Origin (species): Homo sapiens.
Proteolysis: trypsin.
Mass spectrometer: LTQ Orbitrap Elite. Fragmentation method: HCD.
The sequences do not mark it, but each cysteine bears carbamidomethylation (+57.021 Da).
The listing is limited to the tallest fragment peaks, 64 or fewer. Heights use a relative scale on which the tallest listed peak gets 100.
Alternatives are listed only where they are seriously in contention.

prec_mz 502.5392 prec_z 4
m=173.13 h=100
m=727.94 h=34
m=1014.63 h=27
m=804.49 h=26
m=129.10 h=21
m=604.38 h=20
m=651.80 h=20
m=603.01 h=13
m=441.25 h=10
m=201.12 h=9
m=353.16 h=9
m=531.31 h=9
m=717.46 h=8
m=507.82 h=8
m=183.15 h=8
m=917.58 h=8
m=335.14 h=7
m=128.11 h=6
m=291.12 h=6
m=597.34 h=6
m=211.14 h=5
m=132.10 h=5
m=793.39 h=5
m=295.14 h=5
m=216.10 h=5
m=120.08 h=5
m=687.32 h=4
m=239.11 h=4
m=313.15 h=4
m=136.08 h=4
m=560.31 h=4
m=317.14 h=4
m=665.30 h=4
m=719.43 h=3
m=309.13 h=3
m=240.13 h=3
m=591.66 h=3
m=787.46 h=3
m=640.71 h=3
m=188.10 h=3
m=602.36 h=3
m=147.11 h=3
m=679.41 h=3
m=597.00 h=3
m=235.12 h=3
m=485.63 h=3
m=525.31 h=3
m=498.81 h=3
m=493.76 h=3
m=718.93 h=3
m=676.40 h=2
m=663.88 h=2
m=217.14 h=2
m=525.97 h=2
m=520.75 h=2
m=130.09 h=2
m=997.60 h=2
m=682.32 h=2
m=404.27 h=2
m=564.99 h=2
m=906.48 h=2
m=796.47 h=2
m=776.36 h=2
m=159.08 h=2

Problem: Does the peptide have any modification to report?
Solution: No, nothing to report.

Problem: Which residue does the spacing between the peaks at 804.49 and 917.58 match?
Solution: Delta = 113.09; match: leucine or isoleucine (L/I) (residue mass 113.08).

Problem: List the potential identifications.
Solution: SINTHPSQKPLSITVRTK
Estimated confidence: 0.99

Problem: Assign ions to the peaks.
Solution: 147.11 y1 | 404.27 y3 | 604.38 y5 | 717.46 y6 | 804.49 y7 | 917.58 y8 | 1014.63 y9 | 507.82 y9++ | 679.41 y12++ | 727.94 y13++ | 485.63 y13+++ | 796.47 y14++ | 531.31 y14+++ | 564.99 y15+++ | 603.01 y16+++ | 640.71 y17+++ | 201.12 b2 | 129.10 y1-H2O | 130.09 y1-NH3 | 787.46 y7-NH3 | 997.60 y9-NH3 | 498.81 y9-H2O++ | 718.93 y13-H2O++ | 173.13 a2 | 183.15 int. PL-CO | 188.10 int. NT-CO | 211.14 int. PL | 216.10 int. NT | 235.12 int. HP | 239.11 int. TH | 295.14 int. PSQ-H2O | 313.15 int. PSQ | 335.14 int. NTH-H2O | 353.16 int. NTH | 719.43 y13-H2O++ isotope

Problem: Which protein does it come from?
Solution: Complement C3 (C3, P01024), residues 410 to 427.

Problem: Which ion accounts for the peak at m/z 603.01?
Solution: Ion y16+++ is the peak at m/z 603.01: the last 16 residues (NTHPSQKPLSITVRTK), charge 3+.

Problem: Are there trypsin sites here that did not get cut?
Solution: Cleavage was missed after R16, for a total of 1.

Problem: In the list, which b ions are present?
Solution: b2.